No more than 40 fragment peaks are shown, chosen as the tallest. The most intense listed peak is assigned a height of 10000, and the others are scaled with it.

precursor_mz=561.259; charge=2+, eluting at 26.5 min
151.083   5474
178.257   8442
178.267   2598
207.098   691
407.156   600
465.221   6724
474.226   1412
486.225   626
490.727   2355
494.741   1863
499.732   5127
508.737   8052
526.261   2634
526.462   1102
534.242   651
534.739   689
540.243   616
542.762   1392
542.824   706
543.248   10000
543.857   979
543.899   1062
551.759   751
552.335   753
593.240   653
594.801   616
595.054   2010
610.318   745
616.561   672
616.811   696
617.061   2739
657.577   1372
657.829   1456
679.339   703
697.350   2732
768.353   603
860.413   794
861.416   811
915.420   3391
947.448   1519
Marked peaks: 207.098 y2; 610.318 y5; 697.350 y6; 860.413 y7; 947.448 y8; 474.226 y8++; 768.353 b7; 915.420 b8; 508.737 b9++; 679.339 y6-H2O; 465.221 y8-H2O++; 407.156 b4-H2O; 499.732 b9-H2O++; 861.416 y7 13C
Peptide: SSSYSKQFTS (0.99)
Modified residues: none; Molecular formula: C48H72N12O19; Theoretical neutral mass: 1120.5037 Da; Measured neutral mass: 1120.503 Da

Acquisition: The sample material stems from Homo sapiens. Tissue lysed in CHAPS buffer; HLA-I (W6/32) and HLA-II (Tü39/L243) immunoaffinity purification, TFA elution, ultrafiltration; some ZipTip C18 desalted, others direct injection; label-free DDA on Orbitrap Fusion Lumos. Sample conditions: material: brain tumor tissue; clinical group: medulloblastoma; extract: HLA class I immunoprecipitation (W6/32). Proteolytic digestion was not part of the sample preparation. Tandem mass spectra were obtained on Orbitrap Fusion Lumos by means of CID fragmentation.